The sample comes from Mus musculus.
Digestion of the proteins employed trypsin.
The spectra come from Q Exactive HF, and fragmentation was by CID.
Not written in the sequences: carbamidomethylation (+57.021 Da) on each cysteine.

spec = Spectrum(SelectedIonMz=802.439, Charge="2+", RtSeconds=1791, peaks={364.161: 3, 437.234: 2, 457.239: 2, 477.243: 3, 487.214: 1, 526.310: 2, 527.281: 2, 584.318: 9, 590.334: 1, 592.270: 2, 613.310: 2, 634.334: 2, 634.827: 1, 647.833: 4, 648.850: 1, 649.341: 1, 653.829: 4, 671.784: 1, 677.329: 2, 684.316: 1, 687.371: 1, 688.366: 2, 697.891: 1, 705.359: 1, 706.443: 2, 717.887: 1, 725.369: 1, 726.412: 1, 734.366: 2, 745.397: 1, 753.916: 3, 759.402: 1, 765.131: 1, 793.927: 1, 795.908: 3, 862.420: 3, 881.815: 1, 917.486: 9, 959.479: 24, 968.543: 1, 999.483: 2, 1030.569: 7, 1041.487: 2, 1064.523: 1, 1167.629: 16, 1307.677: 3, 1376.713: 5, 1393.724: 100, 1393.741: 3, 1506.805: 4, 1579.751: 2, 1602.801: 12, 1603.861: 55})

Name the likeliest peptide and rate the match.
PIPEHIDIYHLTR (99%)

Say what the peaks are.
y11 (1393.724), precursor (1603.861), y9 (1167.629), y7 (917.486), y9++ (584.318), y8 (1030.569), y12 (1506.805), PEH internal (364.161), IPEH internal (477.243), y4 (526.310), y11-H2O++ (688.366), PEHID internal (592.270), PEHIDI internal (705.359), y12-NH3++ (745.397), precursor-NH3++ (793.927)

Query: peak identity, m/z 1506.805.
That peak, m/z 1506.805, is y12: the last 12 residues (IPEHIDIYHLTR), charge 1+.

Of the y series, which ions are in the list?
y4, y7, y8, y9, y11 and y12.